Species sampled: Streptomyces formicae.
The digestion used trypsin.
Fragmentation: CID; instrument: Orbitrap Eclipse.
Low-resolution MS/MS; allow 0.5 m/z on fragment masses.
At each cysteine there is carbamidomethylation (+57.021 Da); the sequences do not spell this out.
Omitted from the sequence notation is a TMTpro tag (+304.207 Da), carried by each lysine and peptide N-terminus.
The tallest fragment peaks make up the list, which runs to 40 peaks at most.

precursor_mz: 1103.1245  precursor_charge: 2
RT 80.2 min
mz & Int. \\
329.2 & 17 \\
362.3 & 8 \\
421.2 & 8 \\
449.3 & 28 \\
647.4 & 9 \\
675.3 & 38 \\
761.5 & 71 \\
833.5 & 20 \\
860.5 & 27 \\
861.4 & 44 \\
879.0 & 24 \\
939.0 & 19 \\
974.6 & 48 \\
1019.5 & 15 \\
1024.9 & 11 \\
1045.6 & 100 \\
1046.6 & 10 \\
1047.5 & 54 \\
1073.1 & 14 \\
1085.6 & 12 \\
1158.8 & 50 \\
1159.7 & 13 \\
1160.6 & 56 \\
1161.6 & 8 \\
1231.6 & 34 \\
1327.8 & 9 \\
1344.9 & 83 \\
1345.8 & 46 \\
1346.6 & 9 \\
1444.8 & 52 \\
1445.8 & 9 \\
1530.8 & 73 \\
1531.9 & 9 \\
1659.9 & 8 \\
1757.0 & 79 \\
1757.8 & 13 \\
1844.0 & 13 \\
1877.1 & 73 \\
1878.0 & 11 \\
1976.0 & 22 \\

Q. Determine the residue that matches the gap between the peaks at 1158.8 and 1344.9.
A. The peaks are 186.1 apart, matching tryptophan (W) with residue mass 186.1.

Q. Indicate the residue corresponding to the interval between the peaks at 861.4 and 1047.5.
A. Spacing 186.1 -> tryptophan (W), residue mass 186.1.

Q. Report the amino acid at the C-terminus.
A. R = arginine.

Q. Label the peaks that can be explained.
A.
mz,ion
329.2,y3
761.5,y4
860.5,y5
974.6,y6
1045.6,y7
1158.8,y8
1344.9,y9
1530.8,y10
1659.9,y11
1757.0,y12
879.0,y12(2+)
1844.0,y13
362.3,b1
449.3,b2
675.3,b4
861.4,b5
1047.5,b6
1160.6,b7
1231.6,b8
1444.8,b10
1877.1,b11
939.0,b11(2+)
1327.8,y9-NH3
421.2,a2
647.4,a4
833.5,a5
1019.5,a6
1046.6,y7 isotope
1159.7,y8 isotope
1161.6,b7 isotope
1345.8,y9 isotope
1445.8,b10 isotope
1531.9,y10 isotope
1757.8,y12 isotope
1878.0,b11 isotope

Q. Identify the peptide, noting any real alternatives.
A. GSPEWWIANVKPGR 99%